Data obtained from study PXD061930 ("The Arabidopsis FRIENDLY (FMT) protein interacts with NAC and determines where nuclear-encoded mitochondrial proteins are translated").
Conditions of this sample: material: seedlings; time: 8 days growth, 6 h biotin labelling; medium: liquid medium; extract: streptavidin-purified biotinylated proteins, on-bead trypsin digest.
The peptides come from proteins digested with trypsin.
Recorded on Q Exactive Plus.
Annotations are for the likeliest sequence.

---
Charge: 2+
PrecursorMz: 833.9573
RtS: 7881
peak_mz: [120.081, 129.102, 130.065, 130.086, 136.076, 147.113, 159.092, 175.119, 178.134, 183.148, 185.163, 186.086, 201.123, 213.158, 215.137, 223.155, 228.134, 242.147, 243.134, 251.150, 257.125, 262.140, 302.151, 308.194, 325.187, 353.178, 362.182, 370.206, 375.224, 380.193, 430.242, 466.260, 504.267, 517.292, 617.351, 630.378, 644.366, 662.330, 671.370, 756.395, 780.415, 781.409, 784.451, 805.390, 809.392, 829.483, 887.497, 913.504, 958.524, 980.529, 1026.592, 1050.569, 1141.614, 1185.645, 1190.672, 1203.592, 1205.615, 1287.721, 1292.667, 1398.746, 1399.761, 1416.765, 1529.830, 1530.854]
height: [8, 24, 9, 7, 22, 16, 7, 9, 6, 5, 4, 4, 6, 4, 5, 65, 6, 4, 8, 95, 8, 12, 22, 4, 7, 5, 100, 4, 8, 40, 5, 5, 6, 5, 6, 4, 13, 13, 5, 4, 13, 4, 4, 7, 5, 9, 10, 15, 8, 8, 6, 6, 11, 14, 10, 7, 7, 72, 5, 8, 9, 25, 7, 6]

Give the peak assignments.
mz,ion
362.182,b(3)-18
251.150,b(2)
1287.721,y(11)
223.155,a(2)
380.193,b(3)
1416.765,y(12)
129.102,y(1)-18
136.076,immonium Y
147.113,y(1)
644.366,y(11)^2
780.415,y(6)
262.140,y(2)
1190.672,y(10)
887.497,b(8)
1399.761,y(12)-18 M+1
1398.746,y(12)-18
980.529,y(8)
375.224,y(3)
243.134,int. LE
130.086,y(1)-17
504.267,y(4)
201.123,int. LS
1050.569,b(9)
617.351,y(5)
215.137,int. LE-28

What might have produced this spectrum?
HLEPPLSIYLELDK
ID confidence: 99%

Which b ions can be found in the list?
b2, b3, b8 and b9.

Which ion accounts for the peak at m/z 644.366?
m/z 644.366 corresponds to y(11)^2, i.e. the last 11 residues (PPLSIYLELDK), charge 2+.

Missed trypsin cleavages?
No site was missed.